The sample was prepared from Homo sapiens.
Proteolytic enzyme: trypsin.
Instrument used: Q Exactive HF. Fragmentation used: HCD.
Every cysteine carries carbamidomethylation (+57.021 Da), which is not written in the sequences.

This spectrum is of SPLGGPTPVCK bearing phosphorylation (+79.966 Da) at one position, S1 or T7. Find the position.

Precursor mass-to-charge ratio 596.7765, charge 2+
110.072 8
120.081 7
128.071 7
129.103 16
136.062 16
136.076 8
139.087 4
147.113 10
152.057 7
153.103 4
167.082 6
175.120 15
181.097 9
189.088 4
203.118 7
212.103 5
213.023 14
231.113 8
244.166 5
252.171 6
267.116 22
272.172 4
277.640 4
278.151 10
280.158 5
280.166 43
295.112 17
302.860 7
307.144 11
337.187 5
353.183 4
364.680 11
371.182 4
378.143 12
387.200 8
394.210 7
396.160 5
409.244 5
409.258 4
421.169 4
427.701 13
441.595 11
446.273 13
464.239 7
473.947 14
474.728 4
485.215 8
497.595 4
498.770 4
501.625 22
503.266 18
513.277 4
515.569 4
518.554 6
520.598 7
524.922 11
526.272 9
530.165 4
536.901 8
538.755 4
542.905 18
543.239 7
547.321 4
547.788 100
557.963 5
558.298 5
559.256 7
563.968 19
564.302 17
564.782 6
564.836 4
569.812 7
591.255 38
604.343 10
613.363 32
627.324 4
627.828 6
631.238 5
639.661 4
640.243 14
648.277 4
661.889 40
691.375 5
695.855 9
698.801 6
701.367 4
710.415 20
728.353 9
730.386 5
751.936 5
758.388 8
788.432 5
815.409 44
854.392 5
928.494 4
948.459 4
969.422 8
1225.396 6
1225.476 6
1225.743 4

Site = S1; peptide = S[+79.9663]PLGGPTPVCK. Localization to S1 is in line with b3 at 378.143, y7 at 758.388 and y8 at 815.409; localization to T7 is not.

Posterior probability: 99%
Interpreted peaks: y1-18 = 129.10, y1 = 147.11, b2-98 = 167.08, int(GGP) = 212.10, b3-98 = 280.17, y2 = 307.14, b4-98 = 337.19, int(GPTP) = 353.18, y7-17^2+ = 371.18, b3 = 378.14, b5-98 = 394.21, y4 = 503.27, y10^2+ = 513.28, p-98^2+ = 547.79, y6 = 701.37, y7 = 758.39, b9-98 = 788.43, y8 = 815.41, y9 = 928.49, b10-98 = 948.46